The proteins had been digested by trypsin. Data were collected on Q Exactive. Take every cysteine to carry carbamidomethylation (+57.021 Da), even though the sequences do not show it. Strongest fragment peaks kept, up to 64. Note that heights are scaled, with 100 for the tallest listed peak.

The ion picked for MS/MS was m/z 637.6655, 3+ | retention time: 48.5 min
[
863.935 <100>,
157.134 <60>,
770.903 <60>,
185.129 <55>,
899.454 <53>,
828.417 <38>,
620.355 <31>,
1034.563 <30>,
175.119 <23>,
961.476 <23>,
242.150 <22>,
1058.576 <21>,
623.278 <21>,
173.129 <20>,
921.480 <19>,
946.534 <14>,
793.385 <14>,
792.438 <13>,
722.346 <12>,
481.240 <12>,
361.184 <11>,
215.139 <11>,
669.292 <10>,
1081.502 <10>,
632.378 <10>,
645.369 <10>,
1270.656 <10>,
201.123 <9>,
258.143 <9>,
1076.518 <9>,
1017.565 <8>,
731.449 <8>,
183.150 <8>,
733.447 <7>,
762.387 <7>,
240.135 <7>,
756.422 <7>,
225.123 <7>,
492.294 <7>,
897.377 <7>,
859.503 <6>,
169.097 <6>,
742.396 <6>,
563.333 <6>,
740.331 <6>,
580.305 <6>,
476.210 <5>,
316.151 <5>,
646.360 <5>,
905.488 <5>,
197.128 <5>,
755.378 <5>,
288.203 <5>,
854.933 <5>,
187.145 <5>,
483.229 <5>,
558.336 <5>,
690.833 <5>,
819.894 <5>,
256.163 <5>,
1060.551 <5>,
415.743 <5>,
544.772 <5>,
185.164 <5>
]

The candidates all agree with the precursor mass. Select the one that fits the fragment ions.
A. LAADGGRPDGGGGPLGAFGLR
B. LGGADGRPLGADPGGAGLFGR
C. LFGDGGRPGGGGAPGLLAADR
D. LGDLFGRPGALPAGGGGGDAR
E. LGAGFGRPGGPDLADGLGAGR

LAADGGRPDGGGGPLGAFGLR, labeled A. For the b and y ions, the match counts are 16 for A, 4 for B, 3 for C, 3 for D and 4 for E.

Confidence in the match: confident, 99%
Peak labels: a2 157.134, y1 175.119, b2 185.129, int. LGA 242.150, b3 256.163, y2 288.203, b8-NH3++ 361.184, y8++ 415.743, y4 492.294, y5 563.333, y6 620.355, y16++ 742.396, y17-NH3++ 762.387, y17++ 770.903, y18++ 828.417, y19-H2O++ 854.933, y19++ 863.935, y20++ 899.454, y12 1058.576, b13 1081.502, y14 1270.656